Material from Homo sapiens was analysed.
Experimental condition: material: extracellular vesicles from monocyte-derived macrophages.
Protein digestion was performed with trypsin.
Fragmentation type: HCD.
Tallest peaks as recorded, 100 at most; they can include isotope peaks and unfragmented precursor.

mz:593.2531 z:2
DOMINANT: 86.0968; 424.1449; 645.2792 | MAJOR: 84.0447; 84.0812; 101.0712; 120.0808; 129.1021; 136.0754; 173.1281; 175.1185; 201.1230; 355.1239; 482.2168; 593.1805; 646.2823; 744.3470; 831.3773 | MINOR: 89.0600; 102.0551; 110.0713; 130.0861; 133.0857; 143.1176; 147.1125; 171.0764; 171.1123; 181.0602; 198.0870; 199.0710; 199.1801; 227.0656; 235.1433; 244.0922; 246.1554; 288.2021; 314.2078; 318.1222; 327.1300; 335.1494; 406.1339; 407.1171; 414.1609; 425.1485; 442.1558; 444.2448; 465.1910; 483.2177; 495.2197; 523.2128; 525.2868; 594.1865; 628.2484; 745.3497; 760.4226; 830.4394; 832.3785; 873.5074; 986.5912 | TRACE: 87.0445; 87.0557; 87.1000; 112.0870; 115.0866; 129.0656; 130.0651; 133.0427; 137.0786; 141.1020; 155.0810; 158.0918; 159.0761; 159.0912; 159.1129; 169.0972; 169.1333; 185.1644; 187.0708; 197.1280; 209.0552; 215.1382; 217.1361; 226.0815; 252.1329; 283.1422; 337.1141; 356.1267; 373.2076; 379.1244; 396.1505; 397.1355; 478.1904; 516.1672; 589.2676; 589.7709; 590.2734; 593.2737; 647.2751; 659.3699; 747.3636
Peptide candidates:
1. (-17.03)-QDQSVYFC(+57.02)R, probability 0.99
Modifications: cyclisation to pyroglutamate on the N-terminus and carbamidomethylation on C8; Chemical formula: C51H72N14O17S; Error: -0.3 ppm; Intensity explained: 55%; From protein: Paired immunoglobulin-like type 2 receptor alpha (PILRA, Q9UKJ1); Protein positions: 118-126; Order not shown by the fragments: Q1-D2
Assigned peaks: 175.1185 y1 | 335.1494 y2 | 482.2168 y3 | 645.2792 y4 | 744.3470 y5 | 831.3773 y6 | 227.0656 b2 | 355.1239 b3 | 442.1558 b4 | 158.0918 y1-17 | 318.1222 y2-17 | 465.1910 y3-17 | 628.2484 y4-17 | 209.0552 b2-18 | 337.1141 b3-18 | 424.1449 b4-18 | 523.2128 b5-18 | 84.0447 a1 | 199.0710 a2 | 327.1300 a3 | 414.1609 a4 | 244.0922 internal DQ | 101.0712 immonium Q | 112.0870 immonium R-17 | 120.0808 immonium F | 133.0427 immonium C(cam) | 136.0754 immonium Y | 137.0786 immonium Y+i | 356.1267 b3+i | 425.1485 b4-18+i | 483.2177 y3+i | 646.2823 y4+i | 745.3497 y5+i | 832.3785 y6+i